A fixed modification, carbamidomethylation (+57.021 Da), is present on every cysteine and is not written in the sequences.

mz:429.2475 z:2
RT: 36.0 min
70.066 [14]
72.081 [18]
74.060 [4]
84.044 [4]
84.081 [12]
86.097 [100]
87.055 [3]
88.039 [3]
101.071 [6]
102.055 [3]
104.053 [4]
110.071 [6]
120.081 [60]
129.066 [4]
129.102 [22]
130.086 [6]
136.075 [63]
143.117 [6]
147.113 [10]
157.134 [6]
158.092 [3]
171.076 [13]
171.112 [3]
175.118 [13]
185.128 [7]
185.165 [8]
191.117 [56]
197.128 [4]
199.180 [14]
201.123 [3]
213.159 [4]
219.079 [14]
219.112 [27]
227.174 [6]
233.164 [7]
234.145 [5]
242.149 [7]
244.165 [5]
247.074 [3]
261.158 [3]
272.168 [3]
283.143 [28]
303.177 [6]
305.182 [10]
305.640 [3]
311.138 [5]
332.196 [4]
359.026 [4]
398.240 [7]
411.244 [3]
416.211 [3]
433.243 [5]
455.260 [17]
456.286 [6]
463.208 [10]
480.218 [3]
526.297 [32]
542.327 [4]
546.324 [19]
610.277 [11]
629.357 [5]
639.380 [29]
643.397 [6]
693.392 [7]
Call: AFLAGPGPK 99%
Modifications: none
Molecular formula: C41H64N10O10
Cleavages seen: 6 of 8
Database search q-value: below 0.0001
Precursor neutral mass: 856.480 Da
Order not shown by the fragments: A1-F2, P6-G7
Ions assigned: immonium P = 70.066; immonium K-NH3 = 84.081; immonium L/I = 86.097; int AG-CO = 101.071; immonium F = 120.081; int AG = 129.066; y1-H2O = 129.102; y1-NH3 = 130.086; y1 = 147.113; int LA-CO = 157.134; int LA = 185.128; a2 = 191.117; b2 = 219.112; int FL-CO = 233.164; int LAG = 242.149; y2 = 244.165; int FL = 261.158; b3 = 332.196; y4 = 398.240; y5 = 455.260; y6 = 526.297; y7 = 639.380

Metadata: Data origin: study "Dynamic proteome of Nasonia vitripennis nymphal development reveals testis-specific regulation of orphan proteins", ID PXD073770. The sample was taken from Nasonia vitripennis. The protein sample was treated with trypsin for digestion. Spectra from Q Exactive HF.